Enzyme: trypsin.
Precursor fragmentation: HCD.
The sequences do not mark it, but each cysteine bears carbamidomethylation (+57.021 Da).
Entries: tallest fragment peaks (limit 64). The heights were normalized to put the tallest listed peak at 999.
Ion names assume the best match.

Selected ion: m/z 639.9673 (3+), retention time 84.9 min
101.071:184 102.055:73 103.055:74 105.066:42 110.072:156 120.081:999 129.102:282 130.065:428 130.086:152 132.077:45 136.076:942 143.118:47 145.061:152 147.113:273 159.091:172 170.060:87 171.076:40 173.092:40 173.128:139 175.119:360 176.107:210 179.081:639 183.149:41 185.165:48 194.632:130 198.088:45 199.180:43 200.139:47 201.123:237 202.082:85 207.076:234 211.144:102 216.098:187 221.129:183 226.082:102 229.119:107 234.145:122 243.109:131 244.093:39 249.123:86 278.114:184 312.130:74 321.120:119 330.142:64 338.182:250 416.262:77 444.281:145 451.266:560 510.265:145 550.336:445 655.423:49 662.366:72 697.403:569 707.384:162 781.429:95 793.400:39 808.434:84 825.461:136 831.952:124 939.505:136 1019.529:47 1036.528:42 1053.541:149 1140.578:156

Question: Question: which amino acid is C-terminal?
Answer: R (arginine).

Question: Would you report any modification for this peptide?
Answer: Yes. The peptide carries the following: carbamylation on the N-terminus.

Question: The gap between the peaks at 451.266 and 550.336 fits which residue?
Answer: The residue matching the gap of 99.070 is valine (V), residue mass 99.068.

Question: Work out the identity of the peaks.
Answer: 175.119 y1; 338.182 y2; 451.266 y3; 550.336 y4; 697.403 y5; 825.461 y6; 939.505 y7; 1053.541 y8; 1140.578 y9; 207.076 b1; 321.120 b2; 808.434 y6-17; 1036.528 y8-17; 179.081 a1; 198.088 int SQ-18; 202.082 int NS; 216.098 int SQ; 243.109 int QN; 312.130 int NSQ-18; 330.142 int NSQ; 101.071 imm. Q; 120.081 imm. F; 136.076 imm. Y

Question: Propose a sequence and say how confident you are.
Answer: (carb)-YNSQNQSNNQFVLYR (very strong, 99%)

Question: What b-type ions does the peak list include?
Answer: b1 and b2.